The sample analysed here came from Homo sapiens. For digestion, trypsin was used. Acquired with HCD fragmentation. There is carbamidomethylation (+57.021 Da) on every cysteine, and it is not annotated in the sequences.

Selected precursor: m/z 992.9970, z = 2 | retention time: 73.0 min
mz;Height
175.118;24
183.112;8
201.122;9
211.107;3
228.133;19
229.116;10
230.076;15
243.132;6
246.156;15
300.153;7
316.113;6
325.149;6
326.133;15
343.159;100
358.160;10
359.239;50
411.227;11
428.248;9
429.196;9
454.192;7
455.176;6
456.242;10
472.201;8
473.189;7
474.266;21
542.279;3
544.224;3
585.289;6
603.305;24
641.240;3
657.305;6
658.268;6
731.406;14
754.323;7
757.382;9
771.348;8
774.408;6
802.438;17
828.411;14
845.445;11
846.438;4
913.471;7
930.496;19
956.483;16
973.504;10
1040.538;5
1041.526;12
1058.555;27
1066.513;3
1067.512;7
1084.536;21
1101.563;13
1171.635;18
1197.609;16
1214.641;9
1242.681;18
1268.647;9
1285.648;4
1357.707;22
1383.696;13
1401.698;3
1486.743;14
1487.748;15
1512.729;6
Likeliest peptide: LNDLEDALQQAK[Carbamyl]EDLAR, confident
PTMs: carbamylation on K12 | Formula: C82H137N25O32 | Error: -3.4 ppm | Intensity explained: 67% | Bond coverage: 14 of 16 | Protein: Keratin, type II cytoskeletal 1 (KRT1, P04264) | Precursor neutral mass: 1983.979 Da | Order not shown by the fragments: L1-N2, D6-A7
Interpreted peaks: y1+ (175.118), DL-CO internal (201.122), b2-NH3+ (211.107), b2+ (228.133), DL internal (229.116), ND internal (230.076), LE internal (243.132), y2+ (246.156), DAL internal (300.153), EDA internal (316.113), b3-H2O+ (325.149), b3-NH3+ (326.133), b3+ (343.159), DLE internal (358.160), y3+ (359.239), a4+ (428.248), LEDA internal (429.196), b4+ (456.242), NDLE internal (472.201), DLED internal (473.189), y4+ (474.266), y9-H2O++ (542.279), b5+ (585.289), y5+ (603.305), b7-NH3+ (754.323), y6-NH3+ (757.382), b7+ (771.348), y6+ (774.408), y7-NH3+ (828.411), y7+ (845.445), y8-NH3+ (956.483), y8+ (973.504), y9-NH3+ (1084.536), y9+ (1101.563), y10-NH3+ (1197.609), y10+ (1214.641), y11-NH3+ (1268.647), y13-NH3+ (1512.729)